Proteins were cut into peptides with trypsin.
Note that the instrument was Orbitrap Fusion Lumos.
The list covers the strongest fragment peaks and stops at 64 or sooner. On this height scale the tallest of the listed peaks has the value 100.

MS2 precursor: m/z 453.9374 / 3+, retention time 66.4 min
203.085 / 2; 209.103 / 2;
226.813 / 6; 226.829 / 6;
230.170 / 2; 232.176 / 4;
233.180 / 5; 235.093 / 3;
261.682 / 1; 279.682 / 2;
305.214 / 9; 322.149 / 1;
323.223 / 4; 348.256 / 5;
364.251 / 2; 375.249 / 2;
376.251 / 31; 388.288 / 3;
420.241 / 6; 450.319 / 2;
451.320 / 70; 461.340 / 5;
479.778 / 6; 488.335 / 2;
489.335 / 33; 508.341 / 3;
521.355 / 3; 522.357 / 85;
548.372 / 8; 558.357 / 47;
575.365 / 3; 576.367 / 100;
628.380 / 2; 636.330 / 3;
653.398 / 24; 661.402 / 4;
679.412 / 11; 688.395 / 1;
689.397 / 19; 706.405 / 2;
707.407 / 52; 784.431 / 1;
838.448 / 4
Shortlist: {"(tmtpro)-ALSMMAK(tmtpro)": "98%"}
Modified residues: a TMTpro tag on the N-terminus and a TMTpro tag on K7; Elemental formula: C47[13C]14H108N10[15N]4O15S2; Calculated monoisotopic mass: 1358.7911 Da; Precursor mass error: -0.5 ppm; Explained intensity: 86%; Measured neutral mass: 1358.790 Da; Order taken from the database: none
Ions assigned: 451.320 = y1 | 522.357 = y2 | 261.682 = y2(2+) | 653.398 = y3 | 784.431 = y4 | 376.251 = b1 | 489.335 = b2 | 576.367 = b3 | 707.407 = b4 | 838.448 = b5 | 558.357 = b3-H2O | 689.397 = b4-H2O | 348.256 = a1 | 461.340 = a2 | 548.372 = a3 | 679.412 = a4 | 203.085 = MA internal | 305.214 = tag ion